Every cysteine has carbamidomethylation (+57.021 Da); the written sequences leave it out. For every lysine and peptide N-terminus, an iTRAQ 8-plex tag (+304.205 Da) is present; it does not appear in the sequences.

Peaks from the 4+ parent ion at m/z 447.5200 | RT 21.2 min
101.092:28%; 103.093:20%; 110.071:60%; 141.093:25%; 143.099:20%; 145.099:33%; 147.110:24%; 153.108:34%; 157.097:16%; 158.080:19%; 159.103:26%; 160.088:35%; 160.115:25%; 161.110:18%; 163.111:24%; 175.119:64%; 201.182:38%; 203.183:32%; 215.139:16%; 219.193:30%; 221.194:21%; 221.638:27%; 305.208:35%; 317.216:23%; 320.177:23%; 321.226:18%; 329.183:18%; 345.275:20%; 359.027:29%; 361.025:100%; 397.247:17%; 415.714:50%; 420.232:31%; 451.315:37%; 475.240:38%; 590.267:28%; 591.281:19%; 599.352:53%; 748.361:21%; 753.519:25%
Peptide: HSQVKPVLDR
Confidence: 30%
Observed mass: 1786.051 Da
Ion assignments:
mz,ion
110.071,Imm-H
175.119,y1
221.638,b1^2
320.177,b3-H2O^2
329.183,b3^2
599.352,y5

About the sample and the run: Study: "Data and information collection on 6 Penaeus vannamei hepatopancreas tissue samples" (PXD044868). The sample was obtained from Penaeus vannamei. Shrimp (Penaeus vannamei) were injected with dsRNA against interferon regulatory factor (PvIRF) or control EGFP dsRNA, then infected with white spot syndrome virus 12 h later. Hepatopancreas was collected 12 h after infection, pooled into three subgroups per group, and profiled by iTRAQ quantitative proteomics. Experimental condition: material: hepatopancreas; treatment: white spot syndrome virus infection; time: 12 h post infection. Proteins were subjected to digestion with trypsin. The instrument in this experiment was Q Exactive HF.